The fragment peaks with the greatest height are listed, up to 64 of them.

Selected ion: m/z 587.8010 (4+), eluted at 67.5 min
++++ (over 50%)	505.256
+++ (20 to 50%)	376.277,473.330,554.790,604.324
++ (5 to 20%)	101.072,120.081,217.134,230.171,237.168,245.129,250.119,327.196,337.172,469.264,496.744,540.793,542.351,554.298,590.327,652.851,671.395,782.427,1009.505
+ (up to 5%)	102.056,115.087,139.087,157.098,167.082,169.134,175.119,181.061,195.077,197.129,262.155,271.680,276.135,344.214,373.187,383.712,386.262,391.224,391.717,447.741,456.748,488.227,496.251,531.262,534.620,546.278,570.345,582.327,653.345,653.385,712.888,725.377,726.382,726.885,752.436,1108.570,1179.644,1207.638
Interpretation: [TMT6plex]-NHREQDVVPFQES[Phospho]PK[TMT6plex]
Confidence: 99%
Modified residues: a TMT 6/10/11-plex tag on the N-terminus, phosphorylation on S13 and a TMT 6/10/11-plex tag on K15
Calculated mass: 2347.1728 Da
Precursor mass error: +0.9 ppm
Intensity explained: 79%
Cleavages seen: 10 of 14
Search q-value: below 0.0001
Observed mass: 2347.175 Da
Annotation: [(376.28, "y1"), (473.33, "y2"), (237.17, "y2²⁺"), (344.21, "b1"), (383.71, "b4²⁺"), (447.74, "b5²⁺"), (1009.51, "b6"), (505.26, "b6²⁺"), (337.17, "b6³⁺"), (1108.57, "b7"), (554.79, "b7²⁺"), (1207.64, "b8"), (604.32, "b8²⁺"), (652.85, "b9²⁺"), (726.38, "b10²⁺"), (542.35, "y3-H3PO4"), (271.68, "y3-H3PO4²⁺"), (671.40, "y4-H3PO4"), (496.25, "b6-H2O²⁺"), (496.74, "b6-NH3²⁺"), (546.28, "b7-NH3²⁺"), (1179.64, "a8"), (169.13, "int VP-CO"), (197.13, "int VP"), (217.13, "int PF-CO"), (245.13, "int PF"), (276.14, "int FQ"), (373.19, "int PFQ"), (101.07, "immonium Q"), (102.06, "immonium E"), (120.08, "immonium F"), (230.17, "whole tag"), (726.89, "b10²⁺ 13C")]

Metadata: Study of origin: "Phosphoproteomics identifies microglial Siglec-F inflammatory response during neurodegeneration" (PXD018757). The sample derives from Mus musculus. Sample details: method: TMT labelled, phosphopeptide enrichment, LC-MS/MS. The protease here was trypsin. Tandem mass spectra were obtained by HCD.